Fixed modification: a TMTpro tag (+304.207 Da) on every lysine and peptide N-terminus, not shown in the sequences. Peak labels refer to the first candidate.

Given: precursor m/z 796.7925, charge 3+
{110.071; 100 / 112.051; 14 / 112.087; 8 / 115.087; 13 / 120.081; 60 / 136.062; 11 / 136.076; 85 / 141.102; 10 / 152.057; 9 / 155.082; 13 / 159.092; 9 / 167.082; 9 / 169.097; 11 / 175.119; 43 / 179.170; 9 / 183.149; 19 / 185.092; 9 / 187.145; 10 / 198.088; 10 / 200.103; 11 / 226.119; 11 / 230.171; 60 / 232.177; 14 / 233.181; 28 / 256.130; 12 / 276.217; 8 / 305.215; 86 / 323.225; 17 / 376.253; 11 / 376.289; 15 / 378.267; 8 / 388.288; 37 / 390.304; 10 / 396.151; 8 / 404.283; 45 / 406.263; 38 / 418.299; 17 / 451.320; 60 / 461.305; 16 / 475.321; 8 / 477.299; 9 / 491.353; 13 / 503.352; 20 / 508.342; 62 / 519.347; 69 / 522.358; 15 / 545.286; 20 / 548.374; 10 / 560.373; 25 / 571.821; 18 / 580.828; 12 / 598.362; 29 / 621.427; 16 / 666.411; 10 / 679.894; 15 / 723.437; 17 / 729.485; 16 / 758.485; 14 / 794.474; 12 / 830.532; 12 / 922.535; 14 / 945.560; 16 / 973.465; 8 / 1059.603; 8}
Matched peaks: 451.320 y1, 508.342 y2, 621.427 y3, 758.485 y4, 406.263 b1, 519.347 b2, 729.485 b4, 830.532 b5, 945.560 b6, 1059.603 b7, 378.267 a1, 491.353 a2, 396.151 int(EEH), 110.071 imm H, 305.215 tag ion
Possible sequences:
#1 TIPLTDNTVIEEHLGK | near certain
Modified residues: only the fixed ones | Chemical formula: C94[13C]14H180N22[15N]4O33 | Intensity explained: 37% | Backbone bonds with an ion: 10 of 15 | From protein: Ribosomal protein uL30-like (RPL7L1, Q6DKI1) | Protein positions: 173-188 | Protein's organism: Homo sapiens | Measured neutral mass: 2387.356 Da

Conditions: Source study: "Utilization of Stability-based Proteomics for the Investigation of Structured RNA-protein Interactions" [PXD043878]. The sample analysed here came from Homo sapiens. Experimental condition: strain: LNCaP; material: nuclear lysate. The enzyme used for digestion was trypsin. The measurements used Orbitrap Exploris 480 as the mass spectrometer and HCD for fragmentation.